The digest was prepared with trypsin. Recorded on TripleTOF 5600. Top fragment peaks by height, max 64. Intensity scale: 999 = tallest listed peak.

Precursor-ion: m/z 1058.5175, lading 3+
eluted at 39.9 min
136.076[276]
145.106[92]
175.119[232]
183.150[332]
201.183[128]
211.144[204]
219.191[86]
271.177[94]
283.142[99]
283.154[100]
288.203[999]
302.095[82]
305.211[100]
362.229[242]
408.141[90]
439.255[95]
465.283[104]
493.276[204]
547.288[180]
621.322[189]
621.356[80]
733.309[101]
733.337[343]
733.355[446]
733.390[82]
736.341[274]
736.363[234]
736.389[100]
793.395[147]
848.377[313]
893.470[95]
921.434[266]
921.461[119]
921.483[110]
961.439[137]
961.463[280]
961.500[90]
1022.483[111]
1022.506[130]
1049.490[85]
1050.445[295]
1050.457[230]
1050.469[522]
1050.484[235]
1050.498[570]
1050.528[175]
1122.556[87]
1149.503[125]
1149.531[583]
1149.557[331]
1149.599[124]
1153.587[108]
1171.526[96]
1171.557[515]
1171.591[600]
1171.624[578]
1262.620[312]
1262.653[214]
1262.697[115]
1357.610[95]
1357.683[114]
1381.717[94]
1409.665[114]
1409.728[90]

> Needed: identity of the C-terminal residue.
Arginine, written R.

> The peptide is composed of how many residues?
Its length is 26 residues.

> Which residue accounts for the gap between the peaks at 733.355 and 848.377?
Gap of 115.022 observed, consistent with residue mass 115.027 for aspartate (D).

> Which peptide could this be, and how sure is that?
{"(itraq8)-GMQDGQEVLFYEDGEPIIDGESGDLR": "confident"}

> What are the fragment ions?
136.076: imm Y
175.119: y(1)
183.150: internal PI-CO
211.144: internal PI
271.177: y(2)-NH3
288.203: y(2)
305.211: intact tag
362.229: b(1)
408.141: internal YED
439.255: internal PIID
465.283: a(2)
493.276: b(2)
547.288: y(5)
621.322: b(3)
733.355: y(7)
736.363: b(4)
793.395: b(5)
848.377: y(8)
921.434: b(6)
961.463: y(9)
1050.484: b(7)
1149.557: b(8)
1153.587: y(11)-H2O
1171.591: y(11)
1262.620: b(9)
1357.683: y(13)
1381.717: a(10)
1409.728: b(10)

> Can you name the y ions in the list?
y1, y2, y5, y7, y8, y9, y11 and y13.

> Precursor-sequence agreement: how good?
With a calculated m/z of 1058.5011, the error comes to +15.5 ppm.